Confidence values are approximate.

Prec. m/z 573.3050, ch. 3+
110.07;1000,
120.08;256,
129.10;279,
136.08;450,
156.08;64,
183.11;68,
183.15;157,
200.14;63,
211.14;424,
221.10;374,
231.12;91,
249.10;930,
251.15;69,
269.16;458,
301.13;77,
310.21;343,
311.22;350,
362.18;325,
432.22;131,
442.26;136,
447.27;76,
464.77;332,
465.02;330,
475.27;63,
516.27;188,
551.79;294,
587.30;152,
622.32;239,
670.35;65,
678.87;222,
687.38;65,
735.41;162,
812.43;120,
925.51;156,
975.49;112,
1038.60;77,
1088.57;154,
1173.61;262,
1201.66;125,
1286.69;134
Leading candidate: [Gln->pyro-Glu]-QHLIAREAEAAIYHL 0.99
PTMs: cyclisation to pyroglutamate on the N-terminus
Error: -0.9 ppm
Explained intensity: 61%
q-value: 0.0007
Protein: Pyruvate kinase PKM (PKM, P14618)
Position in protein: 378-392
Residues the ladder does not order: Q1-H2, A5-E9, H14-L15
Peak assignments:
110.07 → imm(H)
249.10 → b2
269.16 → y2
136.08 → imm(Y)
221.10 → a2
362.18 → b3
551.79 → b10²⁺
1173.61 → b11
622.32 → y11²⁺
678.87 → y12²⁺
516.27 → b9²⁺
735.41 → y13²⁺
587.30 → b11²⁺
1286.69 → b12
432.22 → y3
301.13 → internal YH
447.27 → a4
251.15 → y2-H2O
670.35 → y12-NH3²⁺
687.38 → y6
475.27 → b4

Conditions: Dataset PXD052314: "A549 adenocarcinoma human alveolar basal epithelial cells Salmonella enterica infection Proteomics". Organisms in this study: Escherichia coli and Homo sapiens. Experimental condition: strain: A549; material: cells. The samples were not digested with a protease. Measured on Orbitrap Exploris 480 (HCD).